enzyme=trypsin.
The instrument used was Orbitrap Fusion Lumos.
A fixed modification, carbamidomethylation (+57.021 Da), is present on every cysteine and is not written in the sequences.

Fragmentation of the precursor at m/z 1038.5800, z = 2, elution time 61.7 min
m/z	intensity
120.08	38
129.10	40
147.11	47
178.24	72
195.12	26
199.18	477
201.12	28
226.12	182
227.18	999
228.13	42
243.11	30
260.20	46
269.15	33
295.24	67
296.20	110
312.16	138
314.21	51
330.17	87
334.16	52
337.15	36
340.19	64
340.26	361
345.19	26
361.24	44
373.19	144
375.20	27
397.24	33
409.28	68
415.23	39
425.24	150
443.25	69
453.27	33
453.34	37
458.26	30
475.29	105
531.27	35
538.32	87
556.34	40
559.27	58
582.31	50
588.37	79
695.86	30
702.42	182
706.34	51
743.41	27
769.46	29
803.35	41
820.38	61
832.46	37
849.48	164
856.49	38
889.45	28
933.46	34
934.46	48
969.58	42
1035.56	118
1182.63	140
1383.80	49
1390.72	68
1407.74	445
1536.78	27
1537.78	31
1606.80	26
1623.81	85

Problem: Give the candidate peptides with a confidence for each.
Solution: LILLSEPQFWFNLNTLK
P(correct): 99%

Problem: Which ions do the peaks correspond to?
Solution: imm(F) = 120.08; y1-H2O = 129.10; y1 = 147.11; a2 = 199.18; int(LS) = 201.12; int(PQ) = 226.12; b2 = 227.18; int(NL) = 228.13; y2 = 260.20; int(LLS-H2O) = 296.20; int(LSE-H2O) = 312.16; int(LLS) = 314.21; int(LSE) = 330.17; int(FW) = 334.16; b3 = 340.26; y3 = 361.24; int(PQF) = 373.19; int(FNL) = 375.20; int(LLSE) = 443.25; b4 = 453.34; y4-NH3 = 458.26; y4 = 475.29; int(PQFW) = 559.27; y5 = 588.37; y11-NH3^2+ = 695.86; y6 = 702.42; int(PQFWF) = 706.34; int(PQFWFN) = 820.38; y7-NH3 = 832.46; y7 = 849.48; y8 = 1035.56; y9 = 1182.63; y11-NH3 = 1390.72; y11 = 1407.74; y12 = 1536.78; y12 13C = 1537.78; y13-NH3 = 1606.80; y13 = 1623.81

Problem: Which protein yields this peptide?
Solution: DUF5020 domain-containing protein (CTM46_05860, A0A2D3LKG6), residues 191 to 207; it is shared, with other genes numbering 7.

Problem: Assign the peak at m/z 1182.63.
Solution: The ion y9 accounts for m/z 1182.63: the last 9 residues (FWFNLNTLK), charge 1+.

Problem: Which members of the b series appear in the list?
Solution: b2, b3 and b4.